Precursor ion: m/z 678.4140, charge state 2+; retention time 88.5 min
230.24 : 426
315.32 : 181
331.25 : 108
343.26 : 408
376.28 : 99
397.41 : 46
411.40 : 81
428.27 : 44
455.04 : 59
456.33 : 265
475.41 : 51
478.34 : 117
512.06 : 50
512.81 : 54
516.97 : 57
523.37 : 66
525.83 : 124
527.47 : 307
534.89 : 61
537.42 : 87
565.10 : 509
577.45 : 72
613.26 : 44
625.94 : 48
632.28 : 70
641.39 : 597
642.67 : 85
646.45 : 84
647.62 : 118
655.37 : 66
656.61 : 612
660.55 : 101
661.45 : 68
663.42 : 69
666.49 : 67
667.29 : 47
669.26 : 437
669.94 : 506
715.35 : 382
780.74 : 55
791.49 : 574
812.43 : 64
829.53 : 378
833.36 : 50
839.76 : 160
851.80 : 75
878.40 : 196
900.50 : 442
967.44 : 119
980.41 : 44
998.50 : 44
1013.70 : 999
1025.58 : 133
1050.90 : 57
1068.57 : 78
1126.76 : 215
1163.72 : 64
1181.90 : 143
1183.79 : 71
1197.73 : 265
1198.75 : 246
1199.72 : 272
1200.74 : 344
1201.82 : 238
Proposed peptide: [+229.1629]-ILANPTQTLR
Posterior probability: 0.99
Could also be: -
Modified residues: a TMT 6/10/11-plex tag on the N-terminus
Chemical formula: C57[13C]4H107N16[15N]O17
Calculated mass: 1354.8135 Da
Error: -0.1 ppm
Intensity explained: 42%
Backbone bonds with an ion: 8 of 9
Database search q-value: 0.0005
Protein match: Tetratricopeptide repeat protein 27 (PAPYR_2013, A0ABQ8UQM0)
Protein positions: 191-200
Stretches of unproven order: P5-T6
Fragment ions: 315.32 = a1; 343.26 = b1; 428.27 = a2; 456.33 = b2; 527.47 = b3; 641.39 = b4; 669.26 = p-H2O²⁺; 715.35 = y6; 812.43 = y7-NH3; 829.53 = y7; 839.76 = b6; 900.50 = y8; 967.44 = b7; 1013.70 = y9; 1068.57 = b8; 1163.72 = b9-H2O; 1181.90 = b9

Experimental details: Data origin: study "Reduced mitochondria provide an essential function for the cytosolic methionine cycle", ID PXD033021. Source species: Paratrimastix pyriformis. Digestion was done with trypsin. Fragmentation by CID; spectra measured on Orbitrap Fusion. Fragment tolerance: 0.5 m/z.